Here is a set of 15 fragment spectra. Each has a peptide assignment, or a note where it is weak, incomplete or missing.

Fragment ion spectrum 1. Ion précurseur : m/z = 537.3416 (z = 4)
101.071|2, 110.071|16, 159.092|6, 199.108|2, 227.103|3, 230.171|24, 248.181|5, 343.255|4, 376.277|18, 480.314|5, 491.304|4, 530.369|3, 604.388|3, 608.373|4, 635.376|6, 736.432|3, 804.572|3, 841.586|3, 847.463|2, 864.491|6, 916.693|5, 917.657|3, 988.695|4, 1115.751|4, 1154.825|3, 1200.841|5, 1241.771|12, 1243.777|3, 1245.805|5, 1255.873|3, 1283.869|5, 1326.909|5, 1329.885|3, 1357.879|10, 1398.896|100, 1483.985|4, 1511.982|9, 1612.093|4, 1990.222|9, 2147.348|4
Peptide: (tmt)-K(tmt)K(tmt)PLEDLVC(cam)K(tmt) [very strong, 99%]
Peak identities:
  230.171 intact tag
  376.277 y1
  635.376 y3
  916.693 a2
  1154.825 b4
  1255.873 a5
  1283.869 b5
  1398.896 b6
  1483.985 a7
  1511.982 b7

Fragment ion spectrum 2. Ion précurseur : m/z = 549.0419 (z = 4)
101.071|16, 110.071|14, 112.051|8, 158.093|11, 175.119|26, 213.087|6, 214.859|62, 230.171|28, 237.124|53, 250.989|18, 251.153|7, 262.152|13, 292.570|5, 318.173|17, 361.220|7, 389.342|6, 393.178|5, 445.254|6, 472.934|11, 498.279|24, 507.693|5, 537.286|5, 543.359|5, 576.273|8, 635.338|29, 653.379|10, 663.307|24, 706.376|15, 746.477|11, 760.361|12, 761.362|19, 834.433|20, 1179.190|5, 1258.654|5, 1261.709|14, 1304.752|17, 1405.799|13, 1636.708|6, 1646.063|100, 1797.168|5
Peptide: (tmt)-RDC(cam)VK(tmt)GSATPSGQESR [strong, 90%]
Peak identities:
  101.071 imm(Q)
  158.093 y1-NH3
  175.119 y1
  230.171 intact tag
  251.153 b2^2+
  262.152 y2
  576.273 y5
  663.307 y6
  760.361 y7
  1261.709 b7

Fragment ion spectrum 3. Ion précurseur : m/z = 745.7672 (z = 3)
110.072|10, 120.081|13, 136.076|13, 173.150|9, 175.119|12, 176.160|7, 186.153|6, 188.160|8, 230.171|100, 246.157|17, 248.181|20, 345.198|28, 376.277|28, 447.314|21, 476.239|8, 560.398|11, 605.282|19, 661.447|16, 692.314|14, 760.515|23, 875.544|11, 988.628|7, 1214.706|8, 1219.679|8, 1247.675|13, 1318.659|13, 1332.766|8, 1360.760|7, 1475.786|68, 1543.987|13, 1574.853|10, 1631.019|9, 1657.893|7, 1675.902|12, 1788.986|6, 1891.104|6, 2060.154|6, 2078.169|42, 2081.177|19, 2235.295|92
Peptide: (tmt)-DMESPTK(tmt)LDVTLAK(tmt) [very strong, 99%]
Peak identities:
  230.171 intact tag
  345.198 b1
  376.277 y1
  447.314 y2
  476.239 b2
  560.398 y3
  605.282 b3
  661.447 y4
  692.314 b4
  760.515 y5
  875.544 y6
  988.628 y7
  1219.679 a7
  1247.675 b7
  1332.766 a8
  1360.760 b8
  1475.786 b9
  1543.987 y10
  1574.853 b10
  1631.019 y11
  1657.893 b11-H2O
  1675.902 b11
  1788.986 b12
  1891.104 y13
  2235.295 precursor

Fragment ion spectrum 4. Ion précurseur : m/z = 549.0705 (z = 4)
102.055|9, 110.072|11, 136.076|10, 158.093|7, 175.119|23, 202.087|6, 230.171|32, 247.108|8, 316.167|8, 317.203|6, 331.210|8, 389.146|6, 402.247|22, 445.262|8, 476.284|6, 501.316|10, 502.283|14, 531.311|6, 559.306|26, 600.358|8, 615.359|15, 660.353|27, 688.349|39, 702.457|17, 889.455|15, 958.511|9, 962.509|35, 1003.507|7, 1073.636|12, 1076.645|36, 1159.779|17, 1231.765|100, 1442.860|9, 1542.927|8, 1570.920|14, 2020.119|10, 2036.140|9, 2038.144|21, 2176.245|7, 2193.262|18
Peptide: (tmt)-K(tmt)DGK(tmt)DPNQFTISR [very strong, 99%]
Peak identities:
  158.093 y1-NH3
  175.119 y1
  230.171 intact tag
  476.284 y4
  702.457 b2
  962.509 y8
  1231.765 b5
  1442.860 b7
  1542.927 a8
  1570.920 b8
  2193.262 precursor

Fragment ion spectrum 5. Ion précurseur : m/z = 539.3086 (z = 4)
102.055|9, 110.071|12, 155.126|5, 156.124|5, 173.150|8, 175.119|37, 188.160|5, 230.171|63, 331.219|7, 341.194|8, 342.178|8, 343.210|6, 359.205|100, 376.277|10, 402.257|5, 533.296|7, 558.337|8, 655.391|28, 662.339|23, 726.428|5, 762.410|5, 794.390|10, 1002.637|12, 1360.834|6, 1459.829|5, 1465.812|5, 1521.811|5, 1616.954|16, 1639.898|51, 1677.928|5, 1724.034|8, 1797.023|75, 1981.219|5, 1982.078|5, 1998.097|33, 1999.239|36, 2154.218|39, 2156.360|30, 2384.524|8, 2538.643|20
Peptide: (tmt)-TFSNDK(tmt)ATK(tmt)DPSR [strong, 90%]
Peak identities:
  175.119 y1
  230.171 intact tag
  331.219 b1
  341.194 y3-H2O
  342.178 y3-NH3
  359.205 y3
  662.339 b4-NH3
  794.390 b5
  1360.834 y8
  2154.218 precursor

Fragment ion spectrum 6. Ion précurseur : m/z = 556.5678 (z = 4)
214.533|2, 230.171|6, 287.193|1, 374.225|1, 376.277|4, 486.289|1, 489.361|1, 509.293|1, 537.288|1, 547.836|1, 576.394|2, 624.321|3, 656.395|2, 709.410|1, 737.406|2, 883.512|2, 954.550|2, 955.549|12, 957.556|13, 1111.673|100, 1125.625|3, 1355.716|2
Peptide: (tmt)-AGGAAVVITEPEHTK(tmt)ER [strong, 90%]
Peak identities:
  230.171 intact tag
  486.289 b4
  656.395 b6
  1125.625 y7
  1355.716 y9

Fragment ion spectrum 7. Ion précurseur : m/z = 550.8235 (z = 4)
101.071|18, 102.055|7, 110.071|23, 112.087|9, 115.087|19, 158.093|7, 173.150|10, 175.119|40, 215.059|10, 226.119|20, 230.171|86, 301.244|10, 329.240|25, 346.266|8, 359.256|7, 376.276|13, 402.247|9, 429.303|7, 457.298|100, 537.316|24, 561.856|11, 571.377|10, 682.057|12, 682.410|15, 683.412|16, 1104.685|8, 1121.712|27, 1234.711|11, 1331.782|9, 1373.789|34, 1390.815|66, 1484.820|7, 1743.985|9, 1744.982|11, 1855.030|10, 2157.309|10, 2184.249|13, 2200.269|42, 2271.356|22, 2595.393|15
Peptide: (tmt)-VQPQQPGDAK(tmt)RPPAPR [strong, 90%]
Peak identities:
  101.071 imm(Q)
  112.087 imm(R-NH3)
  158.093 y1-NH3
  175.119 y1
  226.119 int(QP)
  230.171 intact tag
  301.244 a1
  329.240 b1
  429.303 a2
  457.298 b2
  537.316 y5
  682.410 b4
  1104.685 y8-NH3
  1121.712 y8
  1373.789 y11-NH3
  1390.815 y11
  1743.985 y14
  1744.982 y14 isotope
  1855.030 y15-NH3
  2200.269 precursor

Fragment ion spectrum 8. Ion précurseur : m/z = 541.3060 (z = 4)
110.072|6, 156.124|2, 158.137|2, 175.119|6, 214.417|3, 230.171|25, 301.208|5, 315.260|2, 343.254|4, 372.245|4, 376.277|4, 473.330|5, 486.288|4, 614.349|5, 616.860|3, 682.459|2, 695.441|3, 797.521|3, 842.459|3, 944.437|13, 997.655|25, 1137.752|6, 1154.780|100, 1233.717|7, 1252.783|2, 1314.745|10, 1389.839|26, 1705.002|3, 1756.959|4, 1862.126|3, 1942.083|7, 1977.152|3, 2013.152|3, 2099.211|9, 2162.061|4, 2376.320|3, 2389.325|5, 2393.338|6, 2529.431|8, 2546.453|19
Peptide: (tmt)-IC(cam)M(ox)NEDPAK(tmt)RPK(tmt) [strong, 90%]
Peak identities:
  230.171 intact tag
  315.260 a1
  343.254 b1
  376.277 y1
  473.330 y2
  682.459 int(PAK(tmt)R)
  944.437 b6-CH4SO
  1137.752 y6-NH3
  1154.780 y6
  1252.783 y7-NH3

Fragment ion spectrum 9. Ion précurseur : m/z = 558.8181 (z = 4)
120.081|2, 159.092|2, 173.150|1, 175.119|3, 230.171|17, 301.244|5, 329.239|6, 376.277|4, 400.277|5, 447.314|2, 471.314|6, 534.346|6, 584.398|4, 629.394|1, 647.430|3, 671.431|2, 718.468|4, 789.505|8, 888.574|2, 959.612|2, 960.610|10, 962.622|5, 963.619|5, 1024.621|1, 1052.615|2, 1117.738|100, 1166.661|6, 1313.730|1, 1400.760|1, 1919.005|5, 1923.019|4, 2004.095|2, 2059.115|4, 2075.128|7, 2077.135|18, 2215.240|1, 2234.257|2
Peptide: (tmt)-SK(tmt)SYGANFSWNK(tmt)R [strong, 90%]
Peak identities:
  120.081 imm(F)
  159.092 imm(W)
  175.119 y1
  230.171 intact tag
  629.394 y3-NH3
  1024.621 a6
  1052.615 b6
  1166.661 b7
  1313.730 b8
  1400.760 b9

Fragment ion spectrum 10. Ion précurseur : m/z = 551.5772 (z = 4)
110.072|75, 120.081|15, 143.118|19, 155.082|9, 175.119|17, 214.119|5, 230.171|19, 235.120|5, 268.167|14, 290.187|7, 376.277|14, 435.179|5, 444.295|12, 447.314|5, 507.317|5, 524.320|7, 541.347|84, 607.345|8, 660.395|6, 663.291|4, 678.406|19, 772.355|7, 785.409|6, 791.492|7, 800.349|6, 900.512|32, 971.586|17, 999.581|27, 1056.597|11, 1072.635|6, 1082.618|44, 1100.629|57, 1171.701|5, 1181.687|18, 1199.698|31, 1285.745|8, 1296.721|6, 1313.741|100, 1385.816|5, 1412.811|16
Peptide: (tmt)-RLEGTNVTVNVLHPGIVR [very strong, 99%]
Peak identities:
  110.072 imm(H)
  155.082 int(PG)
  175.119 y1
  214.119 int(NV)
  230.171 intact tag
  235.120 int(HP)
  268.167 int(PGI)
  444.295 y4
  524.320 y5-NH3
  541.347 y5
  678.406 y6
  791.492 y7
  900.512 b6
  971.586 a7
  999.581 b7
  1072.635 a8
  1082.618 b8-H2O
  1100.629 b8
  1171.701 a9
  1181.687 b9-H2O
  1199.698 b9
  1285.745 a10
  1296.721 b10-NH3
  1313.741 b10
  1412.811 b11

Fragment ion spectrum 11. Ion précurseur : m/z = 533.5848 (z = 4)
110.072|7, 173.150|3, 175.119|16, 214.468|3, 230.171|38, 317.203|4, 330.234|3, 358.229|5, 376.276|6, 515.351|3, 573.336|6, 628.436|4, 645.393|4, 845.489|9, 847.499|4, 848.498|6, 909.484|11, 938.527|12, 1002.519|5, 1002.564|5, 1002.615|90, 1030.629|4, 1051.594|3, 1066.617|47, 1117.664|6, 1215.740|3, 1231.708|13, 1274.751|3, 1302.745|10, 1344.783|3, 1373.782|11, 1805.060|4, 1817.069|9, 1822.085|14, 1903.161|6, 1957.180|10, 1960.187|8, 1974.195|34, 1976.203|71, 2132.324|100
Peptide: (tmt)-SIK(tmt)ENSNAAIIK(tmt)R [strong, 90%]
Peak identities:
  175.119 y1
  230.171 intact tag
  317.203 b1
  515.351 y2-NH3
  628.436 y3-NH3
  1030.629 b5
  1117.664 b6
  1215.740 y9
  1231.708 b7
  1274.751 a8
  1302.745 b8
  1344.783 y10
  1373.782 b9

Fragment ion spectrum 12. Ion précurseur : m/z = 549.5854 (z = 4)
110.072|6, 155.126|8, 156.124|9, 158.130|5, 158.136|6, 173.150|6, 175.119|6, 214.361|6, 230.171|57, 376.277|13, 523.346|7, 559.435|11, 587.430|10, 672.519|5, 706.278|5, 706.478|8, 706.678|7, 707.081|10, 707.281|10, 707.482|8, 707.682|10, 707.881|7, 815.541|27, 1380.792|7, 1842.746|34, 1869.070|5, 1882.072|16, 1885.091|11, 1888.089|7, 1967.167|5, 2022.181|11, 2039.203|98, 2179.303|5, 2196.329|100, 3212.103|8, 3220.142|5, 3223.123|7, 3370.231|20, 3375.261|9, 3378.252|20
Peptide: (tmt)-K(tmt)IDEQNK(tmt)EFK(tmt) [strong, 90%]
Peak identities:
  230.171 intact tag
  376.277 y1
  523.346 y2
  559.435 a1
  587.430 b1
  672.519 a2
  815.541 b3
  1380.792 y7

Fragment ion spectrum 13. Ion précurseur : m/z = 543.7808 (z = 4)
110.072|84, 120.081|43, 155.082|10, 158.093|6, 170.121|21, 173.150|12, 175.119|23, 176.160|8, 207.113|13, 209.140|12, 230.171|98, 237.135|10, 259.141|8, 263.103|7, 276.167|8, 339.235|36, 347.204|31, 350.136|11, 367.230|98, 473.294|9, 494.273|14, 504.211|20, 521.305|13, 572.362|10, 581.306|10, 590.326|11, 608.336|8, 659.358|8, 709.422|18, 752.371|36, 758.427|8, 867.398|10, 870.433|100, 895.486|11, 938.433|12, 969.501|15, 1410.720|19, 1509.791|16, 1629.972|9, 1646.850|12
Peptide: (tmt)-C(cam)VDDHM(ox)HLIPTMTK(tmt) [weak, 50%]; (tmt)-C(cam)VDDHMHLIPTM(ox)TK(tmt) [very weak, 10%]
Peak identities (best match):
  110.072 imm(H)
  230.171 intact tag
  709.422 y4

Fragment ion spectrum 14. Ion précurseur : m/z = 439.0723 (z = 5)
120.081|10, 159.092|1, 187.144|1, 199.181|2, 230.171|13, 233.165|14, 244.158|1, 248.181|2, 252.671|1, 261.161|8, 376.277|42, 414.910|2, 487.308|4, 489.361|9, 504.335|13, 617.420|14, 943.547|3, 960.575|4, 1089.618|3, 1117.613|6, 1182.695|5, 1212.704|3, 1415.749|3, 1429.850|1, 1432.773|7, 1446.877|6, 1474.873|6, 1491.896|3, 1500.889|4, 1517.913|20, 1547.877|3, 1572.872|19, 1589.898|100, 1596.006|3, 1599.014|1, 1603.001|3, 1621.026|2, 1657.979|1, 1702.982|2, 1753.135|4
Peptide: (tmt)-RRPYWEK(tmt)DIIK(tmt) [very strong, 99%]
Peak identities:
  159.092 imm(W)
  230.171 intact tag
  376.277 y1
  487.308 int(EK(tmt))
  489.361 y2
  1089.618 a6
  1117.613 b6
  1446.877 a7
  1474.873 b7
  1572.872 b8-NH3
  1589.898 b8
  1702.982 b9

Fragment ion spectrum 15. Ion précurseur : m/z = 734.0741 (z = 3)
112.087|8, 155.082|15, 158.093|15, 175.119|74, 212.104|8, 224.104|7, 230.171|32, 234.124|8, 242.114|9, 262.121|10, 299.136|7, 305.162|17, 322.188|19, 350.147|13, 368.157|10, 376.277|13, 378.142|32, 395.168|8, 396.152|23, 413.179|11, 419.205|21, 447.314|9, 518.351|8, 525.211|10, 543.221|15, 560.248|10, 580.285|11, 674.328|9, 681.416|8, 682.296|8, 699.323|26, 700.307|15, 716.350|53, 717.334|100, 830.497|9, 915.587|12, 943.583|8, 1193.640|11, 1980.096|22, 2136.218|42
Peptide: (tmt)-C(cam)M(ox)K(tmt)IPTGQEYAAK(tmt) [strong, 90%]
Peak identities:
  230.171 intact tag
  376.277 y1
  447.314 y2
  518.351 y3
  681.416 y4
  830.497 b3-CH4SO
  943.583 b4-CH4SO
  1193.640 y9

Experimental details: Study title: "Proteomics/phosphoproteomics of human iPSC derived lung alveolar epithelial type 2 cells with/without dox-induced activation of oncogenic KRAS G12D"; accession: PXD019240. The sample comes from Homo sapiens. The peptides come from proteins digested with trypsin. Instrument = Q Exactive HF-X. Fragments with a clear isotope pattern were recalculated as singly charged ions.